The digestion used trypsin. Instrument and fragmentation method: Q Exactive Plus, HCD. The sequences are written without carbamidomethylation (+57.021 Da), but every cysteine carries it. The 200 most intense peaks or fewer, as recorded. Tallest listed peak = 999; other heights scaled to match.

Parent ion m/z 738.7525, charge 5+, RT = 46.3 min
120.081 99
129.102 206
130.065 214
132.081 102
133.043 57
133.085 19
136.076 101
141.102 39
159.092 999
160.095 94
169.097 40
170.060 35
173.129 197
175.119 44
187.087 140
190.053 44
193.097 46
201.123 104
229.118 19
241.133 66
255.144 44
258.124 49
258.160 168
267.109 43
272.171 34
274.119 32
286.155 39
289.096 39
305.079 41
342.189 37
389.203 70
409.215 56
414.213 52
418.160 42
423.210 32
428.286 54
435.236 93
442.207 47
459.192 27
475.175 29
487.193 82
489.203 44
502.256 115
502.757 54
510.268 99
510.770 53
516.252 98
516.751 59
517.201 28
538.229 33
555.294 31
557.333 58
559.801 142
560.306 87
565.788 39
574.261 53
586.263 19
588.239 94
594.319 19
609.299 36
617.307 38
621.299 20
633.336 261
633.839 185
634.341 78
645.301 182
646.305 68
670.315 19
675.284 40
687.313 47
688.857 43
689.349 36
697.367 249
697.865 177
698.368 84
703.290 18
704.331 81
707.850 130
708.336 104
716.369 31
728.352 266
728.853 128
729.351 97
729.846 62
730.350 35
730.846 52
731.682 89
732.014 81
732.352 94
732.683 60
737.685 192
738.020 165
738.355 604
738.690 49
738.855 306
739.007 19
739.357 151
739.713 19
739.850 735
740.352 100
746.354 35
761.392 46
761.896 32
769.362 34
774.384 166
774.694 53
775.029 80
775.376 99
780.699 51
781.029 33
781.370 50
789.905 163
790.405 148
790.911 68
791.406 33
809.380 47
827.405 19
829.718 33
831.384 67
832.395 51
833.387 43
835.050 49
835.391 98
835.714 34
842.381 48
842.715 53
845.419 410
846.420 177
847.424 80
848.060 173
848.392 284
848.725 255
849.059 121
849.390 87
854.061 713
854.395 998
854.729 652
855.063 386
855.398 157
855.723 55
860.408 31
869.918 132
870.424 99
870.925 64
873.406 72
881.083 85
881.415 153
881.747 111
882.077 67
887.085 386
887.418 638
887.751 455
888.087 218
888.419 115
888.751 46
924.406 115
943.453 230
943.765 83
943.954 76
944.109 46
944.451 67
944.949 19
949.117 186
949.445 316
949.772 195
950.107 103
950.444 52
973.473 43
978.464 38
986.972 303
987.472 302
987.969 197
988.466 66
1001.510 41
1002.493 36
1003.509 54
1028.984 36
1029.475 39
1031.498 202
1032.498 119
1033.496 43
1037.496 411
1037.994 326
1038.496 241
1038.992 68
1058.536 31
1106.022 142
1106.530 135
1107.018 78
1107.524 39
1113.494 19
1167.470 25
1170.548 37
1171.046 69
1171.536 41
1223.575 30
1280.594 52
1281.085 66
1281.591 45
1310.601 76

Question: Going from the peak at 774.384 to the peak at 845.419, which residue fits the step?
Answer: The distance between the peaks is 71.035, which fits the residue mass of alanine (A), 71.037.

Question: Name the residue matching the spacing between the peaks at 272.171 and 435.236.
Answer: The gap is 163.065, which matches tyrosine (Y), residue mass 163.063.

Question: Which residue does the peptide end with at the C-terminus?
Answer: Arginine, i.e. R.

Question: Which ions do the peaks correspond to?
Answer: 175.119 y1, 272.171 y2, 435.236 y3, 621.299 y5, 389.203 y6(2+), 510.268 y8(2+), 559.801 y9(2+), 633.336 y10(2+), 697.367 y11(2+), 761.392 y12(2+), 789.905 y13(2+), 869.918 y14(2+), 943.453 y15(2+), 986.972 y16(2+), 1037.496 y17(2+), 1106.022 y18(2+), 1170.548 y19(2+), 780.699 y19(3+), 835.050 y20(3+), 1280.594 y21(2+), 854.061 y21(3+), 887.085 y22(3+), 949.117 y23(3+), 201.123 b2, 428.286 b4, 557.333 b5, 774.384 b7, 845.419 b8, 423.210 b8(2+), 1031.498 b9, 516.252 b9(2+), 565.788 b10(2+), 255.144 y2-NH3, 1001.510 y8-H2O, 1002.493 y8-NH3, 688.857 y11-NH3(2+), 978.464 y16-NH3(2+), 1028.984 y17-NH3(2+), 827.405 b8-H2O, 414.213 b8-H2O(2+), 173.129 a2, 1003.509 a9, 229.118 int(VE), 258.124 int(AW), 258.160 int(WV-CO), 267.109 int(EH), 286.155 int(WV), 289.096 int(CGA), 475.175 int(CGAW), 487.193 int(GYEH), 120.081 imm F, 133.043 imm C(cam), 136.076 imm Y, 159.092 imm W, 160.095 imm W iso1, 510.770 y8(2+) iso1, 516.751 b9(2+) iso1, 560.306 y9(2+) iso1, 633.839 y10(2+) iso1, 634.341 y10(2+) iso2, 697.865 y11(2+) iso1, 698.368 y11(2+) iso2, 761.896 y12(2+) iso1, 781.029 y19(3+) iso1, 781.370 y19(3+) iso2, 790.405 y13(2+) iso1, 790.911 y13(2+) iso2, 791.406 y13(2+) iso3, 835.391 y20(3+) iso1, 846.420 b8 iso1, 847.424 b8 iso2, 854.395 y21(3+) iso1, 854.729 y21(3+) iso2, 855.063 y21(3+) iso3, 870.424 y14(2+) iso1, 870.925 y14(2+) iso2, 887.418 y22(3+) iso1, 887.751 y22(3+) iso2, 888.087 y22(3+) iso3, 943.954 y15(2+) iso1, 944.451 y15(2+) iso2, 944.949 y15(2+) iso3, 949.445 y23(3+) iso1, 949.772 y23(3+) iso2, 950.107 y23(3+) iso3, 987.472 y16(2+) iso1, 987.969 y16(2+) iso2, 988.466 y16(2+) iso3, 1032.498 b9 iso1, 1033.496 b9 iso2, 1037.994 y17(2+) iso1, 1038.496 y17(2+) iso2, 1038.992 y17(2+) iso3, 1106.530 y18(2+) iso1, 1171.046 y19(2+) iso1, 1281.085 y21(2+) iso1, 1281.591 y21(2+) iso2

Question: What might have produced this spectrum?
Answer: SLKVECGAWVGYEHTSFCGQQFVLERGEYPR [99%]

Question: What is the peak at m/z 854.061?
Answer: Ion: y21(3+). m/z: 854.061. Corresponds to the last 21 residues (GYEHTSFCGQQFVLERGEYPR), charge 3+.